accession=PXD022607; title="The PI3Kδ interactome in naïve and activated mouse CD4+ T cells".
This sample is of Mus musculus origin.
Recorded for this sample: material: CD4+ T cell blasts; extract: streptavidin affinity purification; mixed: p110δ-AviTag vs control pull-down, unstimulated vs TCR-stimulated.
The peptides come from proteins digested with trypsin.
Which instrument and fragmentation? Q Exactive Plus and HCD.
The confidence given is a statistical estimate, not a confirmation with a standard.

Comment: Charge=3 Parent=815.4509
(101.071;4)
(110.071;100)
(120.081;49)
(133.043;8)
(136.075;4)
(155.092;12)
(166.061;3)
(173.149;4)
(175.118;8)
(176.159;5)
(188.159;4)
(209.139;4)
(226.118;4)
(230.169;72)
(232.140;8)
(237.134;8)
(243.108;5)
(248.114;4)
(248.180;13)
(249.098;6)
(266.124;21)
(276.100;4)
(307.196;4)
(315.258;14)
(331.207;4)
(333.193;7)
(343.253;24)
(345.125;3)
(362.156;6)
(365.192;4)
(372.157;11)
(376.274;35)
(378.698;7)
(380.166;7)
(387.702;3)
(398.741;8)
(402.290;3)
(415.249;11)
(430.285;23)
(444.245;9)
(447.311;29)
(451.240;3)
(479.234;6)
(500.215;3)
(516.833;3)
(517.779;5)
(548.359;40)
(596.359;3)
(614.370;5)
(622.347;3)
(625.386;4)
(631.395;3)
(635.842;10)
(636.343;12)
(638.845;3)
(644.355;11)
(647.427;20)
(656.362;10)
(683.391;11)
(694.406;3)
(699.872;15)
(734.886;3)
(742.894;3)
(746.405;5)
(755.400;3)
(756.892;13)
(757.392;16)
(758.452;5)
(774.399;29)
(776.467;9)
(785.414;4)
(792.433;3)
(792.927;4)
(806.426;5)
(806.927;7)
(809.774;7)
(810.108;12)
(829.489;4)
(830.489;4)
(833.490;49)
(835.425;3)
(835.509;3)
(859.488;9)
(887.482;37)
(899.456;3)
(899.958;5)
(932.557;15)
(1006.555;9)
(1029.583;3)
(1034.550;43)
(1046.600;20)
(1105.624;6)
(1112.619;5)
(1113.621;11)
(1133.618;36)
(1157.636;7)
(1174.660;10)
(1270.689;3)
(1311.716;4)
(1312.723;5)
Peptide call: [+229.1629]-ISPSC[+57.0215]LFVHQNVGEVTAK[+229.1629] [confident, 99%]
Modifications: a TMT 6/10/11-plex tag on the N-terminus, carbamidomethylation on C5 and a TMT 6/10/11-plex tag on K18; Monoisotopic mass: 2443.3299 Da; Backbone bonds with an ion: 16 of 17; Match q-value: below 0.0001; Protein's organism: Mus musculus; Observed mass: 2443.331 Da; Order not shown by the fragments: P3-S4
Ion assignments: 101.071 imm. Q | 110.071 imm. H | 120.081 imm. F | 133.043 imm. C(cam) | 209.139 int(VH-CO) | 230.169 tag ion | 237.134 int(VH) | 243.108 int(QN) | 266.124 int(HQ) | 315.258 a1 | 343.253 b1 | 365.192 int(VHQ) | 376.274 y1 | 380.166 int(HQN) | 402.290 a2 | 430.285 b2 | 447.311 y2 | 479.234 int(VHQN) | 548.359 y3 | 596.359 b4-H2O | 614.370 b4 | 635.842 b9++ | 636.343 b9++ M+1 | 647.427 y4 | 656.362 y10++ | 699.872 b10++ | 746.405 a5 | 756.892 b11++ | 757.392 b11++ M+1 | 758.452 y5-H2O | 774.399 b5 | 776.467 y5 | 806.426 b12++ | 806.927 b12++ M+1 | 809.774 precursor-NH3+++ | 810.108 precursor-NH3+++ M+1 | 833.490 y6 | 859.488 a6 | 887.482 b6 | 899.456 b14++ | 899.958 b14++ M+1 | 932.557 y7 | 1006.555 a7 | 1029.583 y8-NH3 | 1034.550 b7 | 1046.600 y8 | 1105.624 a8 | 1133.618 b8 | 1157.636 y9-NH3 | 1174.660 y9 | 1311.716 y10 | 1312.723 y10 M+1